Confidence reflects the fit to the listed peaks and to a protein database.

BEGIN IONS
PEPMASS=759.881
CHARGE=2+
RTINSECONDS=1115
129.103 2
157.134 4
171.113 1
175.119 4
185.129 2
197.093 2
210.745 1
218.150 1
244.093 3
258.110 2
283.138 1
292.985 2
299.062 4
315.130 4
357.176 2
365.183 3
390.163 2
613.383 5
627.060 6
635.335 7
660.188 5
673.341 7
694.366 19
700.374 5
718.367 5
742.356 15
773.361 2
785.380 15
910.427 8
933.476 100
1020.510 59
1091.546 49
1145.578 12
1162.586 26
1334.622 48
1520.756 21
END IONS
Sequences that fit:
* AIGDAASPEYAVAQR, probability 0.90
Modifications: none
Elemental formula: C65H103N19O23
Calculated monoisotopic mass: 1517.7474 Da
Bonds covered: 6 of 14
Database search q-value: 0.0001
Observed mass: 1517.747 Da
Matched peaks: 933.476: y8; 1020.510: y9; 1091.546: y10; 1334.622: y13; 1162.586: y11; 315.130: GDAA internal; 157.134: a2; 175.119: y1; 244.093: GDA internal; 357.176: b4; 185.129: b2; 390.163: PEY internal; 258.110: DAA internal; 171.113: IG internal

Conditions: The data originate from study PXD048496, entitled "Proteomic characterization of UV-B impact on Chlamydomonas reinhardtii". organism=Chlamydomonas reinhardtii. Conditions of this sample: material: cells, membrane-enriched pellet; treatment: control (UV-B blocked); time: 16 h; medium: High Salt Medium. Enzymatic digestion was performed using trypsin. Acquisition was done on Q Exactive HF.